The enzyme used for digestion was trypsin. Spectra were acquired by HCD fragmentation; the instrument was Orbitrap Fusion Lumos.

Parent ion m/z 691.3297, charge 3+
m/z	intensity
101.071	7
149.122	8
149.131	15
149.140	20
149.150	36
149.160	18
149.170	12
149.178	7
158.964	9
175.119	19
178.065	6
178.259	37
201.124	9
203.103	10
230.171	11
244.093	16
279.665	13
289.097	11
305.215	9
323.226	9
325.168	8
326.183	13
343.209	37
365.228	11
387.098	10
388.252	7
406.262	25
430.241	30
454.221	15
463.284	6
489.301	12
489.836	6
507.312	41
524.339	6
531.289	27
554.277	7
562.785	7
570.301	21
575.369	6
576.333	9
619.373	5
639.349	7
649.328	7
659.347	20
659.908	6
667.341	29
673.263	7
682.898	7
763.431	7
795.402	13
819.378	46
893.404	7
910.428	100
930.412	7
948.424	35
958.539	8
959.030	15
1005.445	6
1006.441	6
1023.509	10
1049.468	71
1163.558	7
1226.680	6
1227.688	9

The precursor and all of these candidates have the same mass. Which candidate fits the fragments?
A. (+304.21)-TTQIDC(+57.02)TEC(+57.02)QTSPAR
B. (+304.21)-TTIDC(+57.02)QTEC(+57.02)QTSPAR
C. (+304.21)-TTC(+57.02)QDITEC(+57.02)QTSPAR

Candidate C. b and y ions matched: 11 for A, 11 for B and 14 for C.

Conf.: 99%
Annotated peaks:
y1	175.12
y3	343.21
y4	430.24
y5	531.29
y6	659.35
y7	819.38
y8	948.42
y9	1049.47
b1	406.26
b2	507.31
b3	667.34
b4	795.40
b5	910.43
b6	1023.51
y3-NH3	326.18
y8-H2O	930.41
b2-H2O	489.30
b3-H2O	649.33
b5-NH3	893.40
a3	639.35
int. QD	244.09
int. C(+57.02)Q	289.10
imm(Q)	101.07
tag ion	305.22